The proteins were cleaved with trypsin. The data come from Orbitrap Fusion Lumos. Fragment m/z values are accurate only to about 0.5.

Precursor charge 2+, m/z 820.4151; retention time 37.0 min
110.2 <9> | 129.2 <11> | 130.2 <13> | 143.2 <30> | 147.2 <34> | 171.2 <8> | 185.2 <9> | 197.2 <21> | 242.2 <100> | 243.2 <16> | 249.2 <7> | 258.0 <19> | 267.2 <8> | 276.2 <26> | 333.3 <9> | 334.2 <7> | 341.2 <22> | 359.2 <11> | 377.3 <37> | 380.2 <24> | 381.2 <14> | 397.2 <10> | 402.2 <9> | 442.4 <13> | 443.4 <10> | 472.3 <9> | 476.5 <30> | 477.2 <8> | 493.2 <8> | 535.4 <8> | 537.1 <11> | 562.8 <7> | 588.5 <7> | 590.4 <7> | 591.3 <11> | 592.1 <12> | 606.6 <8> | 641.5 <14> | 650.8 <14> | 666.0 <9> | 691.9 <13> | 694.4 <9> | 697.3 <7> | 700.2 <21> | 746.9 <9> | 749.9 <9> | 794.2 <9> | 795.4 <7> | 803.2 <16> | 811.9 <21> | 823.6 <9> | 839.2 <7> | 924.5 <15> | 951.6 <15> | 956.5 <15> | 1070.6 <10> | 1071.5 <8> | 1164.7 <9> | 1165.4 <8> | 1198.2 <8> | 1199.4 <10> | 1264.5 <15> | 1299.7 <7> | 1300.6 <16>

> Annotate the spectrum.
y1 +K (147.2), y2 +E (276.2), y3 +T (377.3), y4 +V (476.5), y5 +D (591.3), y9 (1070.6), y11 +TQ (1299.7), y12(2+) +V (700.2), b2 +AA (143.2), b3 +V (242.2), b4 +V (341.2), b5 +T (442.4), b11 (1164.7), y1-H2O (129.2), y3-H2O (359.2), y11-H2O(2+) (641.5), immonium H (110.2), y9+i (1071.5)

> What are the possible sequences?
AAVVTQDHQVDVTEK
Confidence: near certain, 99%

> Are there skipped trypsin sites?
It has none.

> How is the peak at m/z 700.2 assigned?
What appears at m/z 700.2 is y12(2+), namely the last 12 residues (VTQDHQVDVTEK), charge 2+.